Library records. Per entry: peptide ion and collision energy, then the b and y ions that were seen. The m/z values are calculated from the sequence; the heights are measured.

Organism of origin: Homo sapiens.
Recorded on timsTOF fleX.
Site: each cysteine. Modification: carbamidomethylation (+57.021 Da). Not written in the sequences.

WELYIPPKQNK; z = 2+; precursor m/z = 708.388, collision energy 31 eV
(316.129, 100) <b(2)>
(592.277, 84) <b(4)>
(614.362, 69) <y(5)>
(711.415, 97) <y(6)>
(899.466, 87) <b(7)>
(1100.646, 73) <y(9)>

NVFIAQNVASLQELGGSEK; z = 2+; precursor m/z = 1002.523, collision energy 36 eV
(361.187, 100) <b(3)>
(363.187, 64) <y(3)>
(420.209, 46) <y(4)>
(474.271, 63) <b(4)>
(477.230, 58) <y(5)>
(545.308, 42) <b(5)>
(590.314, 70) <y(6)>
(673.367, 38) <b(6)>
(719.357, 28) <y(7)>
(787.410, 49) <b(7)>
(847.416, 76) <y(8)>
(886.478, 49) <b(8)>
(957.515, 65) <b(9)>
(960.500, 32) <y(9)>
(1047.532, 61) <y(10)>
(1118.569, 52) <y(11)>
(1157.631, 29) <b(11)>
(1217.637, 16) <y(12)>
(1414.733, 58) <b(13)>
(1459.739, 8) <y(14)>
(1527.817, 9) <b(14)>

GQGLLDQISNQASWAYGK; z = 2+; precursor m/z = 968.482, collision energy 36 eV
(624.314, 67) <y(5)>
(711.346, 65) <y(6)>
(712.362, 100) <b(7)>
(825.446, 100) <b(8)>
(1111.517, 37) <y(10)>
(1225.617, 46) <b(12)>

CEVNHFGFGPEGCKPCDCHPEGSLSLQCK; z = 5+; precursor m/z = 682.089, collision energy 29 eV
(290.081, 59) <b(2)>
(389.149, 62) <b(3)>
(422.674, 89) <b(7)(2+)>
(496.208, 100) <b(8)(2+)>
(503.192, 35) <b(4)>
(524.719, 24) <b(9)(2+)>
(559.779, 33) <y(10)(2+)>
(635.318, 48) <y(5)>
(637.767, 88) <b(11)(2+)>
(640.251, 57) <b(5)>
(708.324, 18) <y(12)(2+)>
(787.319, 68) <b(6)>
(835.434, 67) <y(7)>
(844.341, 41) <b(7)>
(892.456, 24) <y(8)>
(894.379, 50) <y(15)(2+)>
(991.409, 49) <b(8)>
(1048.431, 23) <b(9)>
(1066.953, 48) <y(18)(2+)>
(1076.411, 56) <b(18)(2+)>
(1118.551, 43) <y(10)>

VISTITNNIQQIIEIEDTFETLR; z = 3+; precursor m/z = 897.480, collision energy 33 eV
(401.239, 62) <b(4)>
(514.324, 50) <b(5)>
(518.293, 100) <y(4)>
(562.285, 75) <y(9)(2+)>
(626.806, 58) <y(10)(2+)>
(665.362, 50) <y(5)>
(683.348, 57) <y(11)(2+)>
(729.414, 32) <b(7)>
(739.891, 89) <y(12)(2+)>
(766.409, 69) <y(6)>
(843.457, 24) <b(8)>
(881.436, 54) <y(7)>
(1010.479, 41) <y(8)>
(1084.600, 37) <b(10)>
(1123.563, 41) <y(9)>
(1212.658, 22) <b(11)>
(1252.606, 26) <y(10)>
(1365.690, 21) <y(11)>
(1438.826, 26) <b(13)>
(1478.774, 53) <y(12)>

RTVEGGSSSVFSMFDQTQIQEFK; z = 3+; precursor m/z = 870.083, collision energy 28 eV
(294.181, 90) <y(2)>
(357.224, 39) <b(3)>
(423.224, 88) <y(3)>
(480.741, 100) <b(10)(2+)>
(486.267, 20) <b(4)>
(511.269, 43) <y(8)(2+)>
(551.282, 73) <y(4)>
(554.275, 55) <b(11)(2+)>
(568.783, 46) <y(9)(2+)>
(597.791, 61) <b(12)(2+)>
(600.310, 41) <b(6)>
(642.317, 7) <y(10)(2+)>
(663.311, 72) <b(13)(2+)>
(664.366, 49) <y(5)>
(687.342, 24) <b(7)>
(707.837, 76) <y(11)(2+)>
(736.846, 52) <b(14)(2+)>
(751.353, 59) <y(12)(2+)>
(774.374, 34) <b(8)>
(792.425, 44) <y(6)>
(794.359, 63) <b(15)(2+)>
(824.887, 34) <y(13)(2+)>
(858.388, 39) <b(16)(2+)>
(861.406, 23) <b(9)>
(874.422, 58) <y(14)(2+)>
(893.473, 71) <y(7)>
(908.912, 58) <b(17)(2+)>
(960.474, 32) <b(10)>
(961.454, 57) <y(16)(2+)>
(972.941, 54) <b(18)(2+)>
(1021.531, 47) <y(8)>
(1029.484, 68) <b(19)(2+)>
(1061.991, 41) <y(19)(2+)>
(1093.513, 41) <b(20)(2+)>
(1107.543, 52) <b(11)>
(1136.558, 59) <y(9)>
(1158.034, 57) <b(21)(2+)>
(1194.575, 40) <b(12)>
(1231.568, 34) <b(22)(2+)>
(1283.627, 46) <y(10)>
(1325.615, 34) <b(13)>
(1414.667, 39) <y(11)>
(1472.684, 15) <b(14)>
(1501.699, 23) <y(12)>
(1648.768, 34) <y(13)>

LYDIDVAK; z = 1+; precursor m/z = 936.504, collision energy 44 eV
(277.155, 65) <b(2)>
(317.218, 100) <y(3)>
(392.182, 71) <b(3)>
(432.245, 59) <y(4)>
(545.329, 76) <y(5)>
(620.293, 54) <b(5)>
(719.361, 39) <b(6)>
(790.398, 64) <b(7)>
(823.420, 49) <y(7)>

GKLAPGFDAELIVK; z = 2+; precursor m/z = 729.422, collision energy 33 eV
(370.245, 69) <b(4)>
(467.298, 100) <b(5)>
(472.349, 76) <y(4)>
(671.388, 58) <b(7)>
(786.414, 64) <b(8)>
(991.546, 74) <y(9)>
(1088.599, 78) <y(10)>
(1159.636, 49) <y(11)>
(1272.720, 29) <y(12)>

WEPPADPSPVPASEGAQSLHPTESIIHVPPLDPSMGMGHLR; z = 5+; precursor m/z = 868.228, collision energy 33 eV
(316.129, 59) <b(2)>
(401.197, 37) <y(7)(2+)>
(482.283, 100) <y(4)>
(493.239, 76) <y(9)(2+)>
(581.272, 49) <b(5)>
(696.299, 62) <b(6)>
(704.347, 43) <y(13)(2+)>
(793.352, 54) <b(7)>
(801.386, 46) <y(7)>
(880.384, 27) <b(8)>
(985.471, 52) <y(9)>
(1076.505, 73) <b(10)>

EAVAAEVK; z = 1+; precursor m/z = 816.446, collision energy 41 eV
(300.155, 100) <b(3)>
(371.193, 64) <b(4)>
(442.230, 56) <b(5)>
(571.272, 10) <b(6)>
(616.366, 74) <y(6)>
(670.341, 54) <b(7)>